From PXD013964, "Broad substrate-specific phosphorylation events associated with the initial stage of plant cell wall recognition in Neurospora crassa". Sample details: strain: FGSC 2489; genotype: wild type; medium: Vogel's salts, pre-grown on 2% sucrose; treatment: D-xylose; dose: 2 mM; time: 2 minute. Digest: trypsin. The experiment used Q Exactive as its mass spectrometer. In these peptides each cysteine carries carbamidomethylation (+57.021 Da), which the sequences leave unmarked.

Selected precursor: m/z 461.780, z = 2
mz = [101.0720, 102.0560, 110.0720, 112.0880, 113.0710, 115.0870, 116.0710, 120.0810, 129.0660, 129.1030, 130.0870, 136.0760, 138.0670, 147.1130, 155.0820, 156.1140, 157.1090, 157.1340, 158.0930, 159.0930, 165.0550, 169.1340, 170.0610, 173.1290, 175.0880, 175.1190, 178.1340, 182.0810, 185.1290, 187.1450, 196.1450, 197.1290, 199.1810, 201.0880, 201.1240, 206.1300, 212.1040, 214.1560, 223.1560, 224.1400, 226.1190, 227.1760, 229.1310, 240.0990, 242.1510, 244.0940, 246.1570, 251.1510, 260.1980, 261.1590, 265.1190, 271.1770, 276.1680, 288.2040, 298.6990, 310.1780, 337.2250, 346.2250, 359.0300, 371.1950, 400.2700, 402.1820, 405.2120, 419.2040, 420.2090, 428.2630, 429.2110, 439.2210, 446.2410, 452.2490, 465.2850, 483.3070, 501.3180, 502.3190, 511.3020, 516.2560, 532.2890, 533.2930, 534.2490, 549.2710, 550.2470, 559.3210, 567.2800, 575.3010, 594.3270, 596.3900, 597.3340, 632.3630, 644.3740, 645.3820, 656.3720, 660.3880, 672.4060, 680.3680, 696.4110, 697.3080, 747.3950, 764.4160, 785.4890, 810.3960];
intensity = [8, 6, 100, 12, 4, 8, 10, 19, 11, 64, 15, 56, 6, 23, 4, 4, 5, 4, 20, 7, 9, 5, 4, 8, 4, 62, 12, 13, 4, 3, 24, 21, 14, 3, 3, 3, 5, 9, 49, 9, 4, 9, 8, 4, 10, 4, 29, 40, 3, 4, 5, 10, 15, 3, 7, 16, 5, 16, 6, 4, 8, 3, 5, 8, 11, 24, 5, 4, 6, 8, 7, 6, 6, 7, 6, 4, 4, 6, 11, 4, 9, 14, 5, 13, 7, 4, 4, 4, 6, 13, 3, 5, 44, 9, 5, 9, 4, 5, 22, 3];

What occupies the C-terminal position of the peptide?
Arginine [R].

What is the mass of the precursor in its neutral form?
921.545 Da [(m/z − 1.00728) × 2].

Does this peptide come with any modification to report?
Nope.

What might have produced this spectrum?
HLLIAEAR
Probability correct: 0.90

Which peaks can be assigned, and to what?
110.0720 → imm. H
175.1190 → y1
223.1560 → a2
672.4060 → y6
251.1510 → b2
246.1570 → y2
785.4890 → y7
158.0930 → y1-17
346.2250 → b3-18
559.3210 → y5
112.0880 → imm. R-17
229.1310 → y2-17
446.2410 → y4
102.0560 → imm. E
429.2110 → y4-17
157.1090 → y1-18

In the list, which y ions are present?
y1, y2, y4, y5, y6 and y7.